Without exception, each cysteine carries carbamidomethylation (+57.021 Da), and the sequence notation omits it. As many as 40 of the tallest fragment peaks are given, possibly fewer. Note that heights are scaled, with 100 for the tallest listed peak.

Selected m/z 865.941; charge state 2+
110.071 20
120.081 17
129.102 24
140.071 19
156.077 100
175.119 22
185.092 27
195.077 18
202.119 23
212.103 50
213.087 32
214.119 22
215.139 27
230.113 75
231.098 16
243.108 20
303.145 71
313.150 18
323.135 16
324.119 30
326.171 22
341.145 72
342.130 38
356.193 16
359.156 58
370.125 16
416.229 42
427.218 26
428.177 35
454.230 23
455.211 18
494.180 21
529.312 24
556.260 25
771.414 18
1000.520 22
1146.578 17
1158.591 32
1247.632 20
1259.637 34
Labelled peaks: 156.077 y1+; 303.145 y2+; 416.229 y3+; 529.312 y4+; 771.414 y6+; 1000.520 y8+; 1158.591 y10+; 1259.637 y11+; 230.113 b2+; 359.156 b3+; 212.103 b2-H2O+; 213.087 b2-NH3+; 341.145 b3-H2O+; 342.130 b3-NH3+; 454.230 b4-H2O+; 455.211 b4-NH3+; 556.260 b5-NH3+; 202.119 a2+; 215.139 int IT; 231.098 int TE; 243.108 int QN; 356.193 int NQL; 110.071 immonium H; 120.081 immonium F
First choice: QTEITSATQNQLLFH (99%)
Mods: none
Molecular formula: C75H119N21O26
Calculated mass: 1729.8635 Da
Cleavages seen: 10 of 14
Source protein: Kinesin-like protein KIF21A (KIF21A, Q7Z4S6)
Location: 1071-1085
Neutral mass: 1729.867 Da
Order taken from the database: Q1-T2, S6-A7, T8-Q9, N10-Q11

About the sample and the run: The sample material stems from Homo sapiens. The sample: clinical group: histologically normal; time: adult; material: frontal cortex; extract: basic reversed-phase peptide fractionation; method: basic reversed-phase fractionation, LTQ Orbitrap Elite; fraction: 10. Fragmentation: HCD.